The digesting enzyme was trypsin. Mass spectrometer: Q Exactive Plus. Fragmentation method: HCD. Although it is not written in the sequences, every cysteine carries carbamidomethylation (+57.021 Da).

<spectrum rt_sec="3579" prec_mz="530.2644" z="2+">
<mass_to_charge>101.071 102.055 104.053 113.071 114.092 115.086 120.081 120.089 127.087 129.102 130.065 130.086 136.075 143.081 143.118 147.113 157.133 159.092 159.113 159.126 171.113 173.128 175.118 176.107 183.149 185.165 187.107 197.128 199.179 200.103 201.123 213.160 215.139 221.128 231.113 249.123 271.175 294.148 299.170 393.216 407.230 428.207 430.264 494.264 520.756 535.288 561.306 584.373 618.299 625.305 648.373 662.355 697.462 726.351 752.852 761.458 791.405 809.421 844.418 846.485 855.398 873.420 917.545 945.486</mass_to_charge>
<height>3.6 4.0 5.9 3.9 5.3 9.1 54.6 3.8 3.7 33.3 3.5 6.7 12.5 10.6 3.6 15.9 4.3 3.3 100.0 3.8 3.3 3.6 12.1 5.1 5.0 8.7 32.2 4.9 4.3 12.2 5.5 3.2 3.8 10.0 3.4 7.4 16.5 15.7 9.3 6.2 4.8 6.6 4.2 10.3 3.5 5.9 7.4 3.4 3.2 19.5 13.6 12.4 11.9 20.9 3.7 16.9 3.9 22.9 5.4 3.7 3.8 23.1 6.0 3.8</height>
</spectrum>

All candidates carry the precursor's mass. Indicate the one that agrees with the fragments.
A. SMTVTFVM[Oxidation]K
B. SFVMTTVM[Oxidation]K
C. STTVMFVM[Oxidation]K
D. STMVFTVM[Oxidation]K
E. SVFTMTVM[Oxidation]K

Option: E; peptide: SVFTMTVM[Oxidation]K.

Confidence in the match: very high, 99%
Marked peaks: M immonium = 104.053; F immonium = 120.081; y1-H2O = 129.102; y1-NH3 = 130.086; y1 = 147.113; a2 = 159.113; int TV-CO = 173.128; b2 = 187.107; int TV = 201.123; int FT-CO = 221.128; int FT-H2O = 231.113; int FT = 249.123; y2 = 294.148; y3 = 393.216; y7-H2O^2+ = 428.207; y4-CH4SO = 430.264; y4 = 494.264; y5-CH4SO = 561.306; y5 = 625.305; y6-CH4SO = 662.355; y6 = 726.351; y7-CH4SO = 809.421; y7 = 873.420
Likely also present: AAGVILQM[Oxidation]IK, charge 2, m/z 530.32; its peaks: b2 = 143.081; b3 = 200.103; b4 = 299.170; y3 = 407.230; y4 = 535.288; y5 = 648.373; y6 = 761.458; y8 = 917.545